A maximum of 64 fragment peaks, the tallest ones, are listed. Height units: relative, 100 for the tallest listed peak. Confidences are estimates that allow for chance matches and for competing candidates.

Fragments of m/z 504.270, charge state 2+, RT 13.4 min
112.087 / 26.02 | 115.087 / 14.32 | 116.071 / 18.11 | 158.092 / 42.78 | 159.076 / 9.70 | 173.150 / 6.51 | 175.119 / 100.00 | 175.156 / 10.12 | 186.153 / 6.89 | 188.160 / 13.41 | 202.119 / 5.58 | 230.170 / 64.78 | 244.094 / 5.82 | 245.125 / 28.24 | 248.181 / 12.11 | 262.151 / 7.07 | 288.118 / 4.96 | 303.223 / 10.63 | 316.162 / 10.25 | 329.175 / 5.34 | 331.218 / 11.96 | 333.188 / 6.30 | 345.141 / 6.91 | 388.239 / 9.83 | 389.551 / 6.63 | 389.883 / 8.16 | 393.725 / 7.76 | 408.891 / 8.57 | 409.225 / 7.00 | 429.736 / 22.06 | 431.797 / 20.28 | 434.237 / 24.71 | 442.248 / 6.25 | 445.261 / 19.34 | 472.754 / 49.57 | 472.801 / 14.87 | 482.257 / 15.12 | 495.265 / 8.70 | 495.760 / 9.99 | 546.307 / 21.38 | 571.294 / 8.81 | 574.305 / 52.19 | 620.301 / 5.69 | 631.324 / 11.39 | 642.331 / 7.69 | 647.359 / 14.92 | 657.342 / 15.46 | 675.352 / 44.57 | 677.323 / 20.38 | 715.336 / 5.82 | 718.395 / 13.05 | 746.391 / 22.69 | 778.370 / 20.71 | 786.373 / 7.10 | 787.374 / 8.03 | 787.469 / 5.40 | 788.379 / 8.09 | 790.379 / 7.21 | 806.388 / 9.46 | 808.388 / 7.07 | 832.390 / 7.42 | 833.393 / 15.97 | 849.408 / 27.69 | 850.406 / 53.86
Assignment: [TMT6plex]-TGGETASR
How sure: 99%
Runners-up: none in contention
Modifications: a TMT 6/10/11-plex tag on the N-terminus
Elemental formula: C37[13C]4H71N12[15N]O16
Calculated mass: 1006.5246 Da
Bonds covered: 7 of 7
Protein's organism: Homo sapiens
Order not fixed by the main ion series: none
Annotated peaks:
m/z 112.087: imm R-NH3
m/z 158.092: y1-NH3+
m/z 159.076: internal AS
m/z 175.119: y1+
m/z 230.170: cleaved tag
m/z 244.094: internal GGE
m/z 245.125: y2-NH3+
m/z 262.151: y2+
m/z 288.118: internal GET
m/z 303.223: a1+
m/z 316.162: y3-NH3+
m/z 331.218: b1+
m/z 333.188: y3+
m/z 345.141: internal GGET
m/z 388.239: b2+
m/z 434.237: y4+
m/z 445.261: b3+
m/z 495.265: parent-H2O++
m/z 495.760: parent-NH3++
m/z 546.307: a4+
m/z 574.305: b4+
m/z 620.301: y6+
m/z 647.359: a5+
m/z 657.342: b5-H2O+
m/z 675.352: b5+
m/z 677.323: y7+
m/z 718.395: a6+
m/z 746.391: b6+

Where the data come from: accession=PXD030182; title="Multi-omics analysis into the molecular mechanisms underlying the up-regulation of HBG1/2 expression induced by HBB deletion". The sample comes from Homo sapiens. The study asks how homozygous knockout of HBB in the human erythroid progenitor cell line HUDEP2 leads to up-regulation of HBG1/2 (fetal globin). Wild-type and HBB-knockout cells (three biological replicates each) were compared by ATAC-seq, RNA-seq, TMT-labelled proteomics and TiO2-enriched phosphoproteomics. Recorded for this sample: strain: HUDEP2; material: cells; mixed conditions: wild type and HBB knockout. The proteins were cleaved with trypsin. Tandem mass spectra were obtained on LTQ Orbitrap by means of HCD fragmentation.